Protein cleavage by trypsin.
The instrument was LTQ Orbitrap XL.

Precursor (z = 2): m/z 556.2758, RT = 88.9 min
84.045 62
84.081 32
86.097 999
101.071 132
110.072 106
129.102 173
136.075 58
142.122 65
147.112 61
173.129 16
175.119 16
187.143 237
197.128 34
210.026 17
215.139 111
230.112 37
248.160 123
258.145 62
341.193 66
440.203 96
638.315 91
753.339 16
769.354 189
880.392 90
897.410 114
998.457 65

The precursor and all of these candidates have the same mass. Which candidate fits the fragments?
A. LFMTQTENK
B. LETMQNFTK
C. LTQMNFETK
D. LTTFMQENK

Choice C (LTQMNFETK). Count of matched b and y ions: 2 for A, 3 for B, 7 for C and 4 for D.

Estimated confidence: 0.99
Fragment matches: 147.112 = y1, 248.160 = y2, 638.315 = y5, 769.354 = y6, 897.410 = y7, 998.457 = y8, 215.139 = b2, 129.102 = y1-H2O, 880.392 = y7-NH3, 440.203 = y7-H2O 2+, 197.128 = b2-H2O, 187.143 = a2, 230.112 = int(TQ), 84.045 = immonium E-H2O, 84.081 = immonium K-NH3, 86.097 = immonium L/I, 101.071 = immonium Q